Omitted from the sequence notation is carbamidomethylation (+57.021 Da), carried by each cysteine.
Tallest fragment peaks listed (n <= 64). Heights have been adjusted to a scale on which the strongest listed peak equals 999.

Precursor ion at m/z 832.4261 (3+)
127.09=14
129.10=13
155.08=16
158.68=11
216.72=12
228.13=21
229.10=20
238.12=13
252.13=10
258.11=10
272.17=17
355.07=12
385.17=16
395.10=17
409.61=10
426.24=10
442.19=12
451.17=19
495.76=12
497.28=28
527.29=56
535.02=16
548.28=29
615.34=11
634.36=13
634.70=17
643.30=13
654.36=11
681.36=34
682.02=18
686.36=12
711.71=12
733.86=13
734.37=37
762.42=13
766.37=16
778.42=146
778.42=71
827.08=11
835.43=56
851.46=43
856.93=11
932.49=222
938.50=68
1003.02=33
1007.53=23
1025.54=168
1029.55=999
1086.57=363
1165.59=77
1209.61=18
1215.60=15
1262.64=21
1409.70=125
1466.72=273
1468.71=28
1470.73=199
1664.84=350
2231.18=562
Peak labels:
* 272.17 = y2
* 497.28 = y5
* 681.36 = y7
* 778.42 = y8
* 835.43 = y9
* 932.49 = y10
* 1029.55 = y11
* 1086.57 = y12
* 1215.60 = y13
* 1470.73 = y16
* 258.11 = b3
* 527.29 = b5
* 851.46 = b8
* 426.24 = b8++
* 938.50 = b9
* 1025.54 = b10
* 1209.61 = b12
* 1409.70 = b14
* 1466.72 = b15
* 733.86 = b15++
* 1007.53 = b10-H2O
* 1262.64 = b13-H2O
* 127.09 = internal GP-CO
* 155.08 = internal GP
* 228.13 = internal NL
* 252.13 = internal GPP
* 385.17 = internal PSAE
* 442.19 = internal PSAEG
Interpretation: AADRLPNLSSPSAEGPPGPPSGPAPR
Confidence in the match: firm
Calculated monoisotopic mass: 2494.2564 Da; Intensity explained: 65%; Protein match: Target of Myb1 membrane trafficking protein (TOM1, O60784); Residues: 453-478; Species: Homo sapiens; Measured neutral mass: 2494.256 Da

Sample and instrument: The sample is from Homo sapiens. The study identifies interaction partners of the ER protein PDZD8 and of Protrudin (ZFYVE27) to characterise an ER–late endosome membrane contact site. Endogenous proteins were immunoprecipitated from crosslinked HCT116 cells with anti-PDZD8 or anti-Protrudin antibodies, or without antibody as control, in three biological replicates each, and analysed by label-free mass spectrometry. Sample conditions: strain: HCT116; material: cells; treatment: DSP crosslinking; extract: immunoprecipitation, on-bead tryptic digest. Proteolytic enzyme: trypsin. Note that the instrument was Q Exactive Plus. These are deconvoluted peaks, so an ion of higher charge, the precursor included, can appear at its 1+ m/z.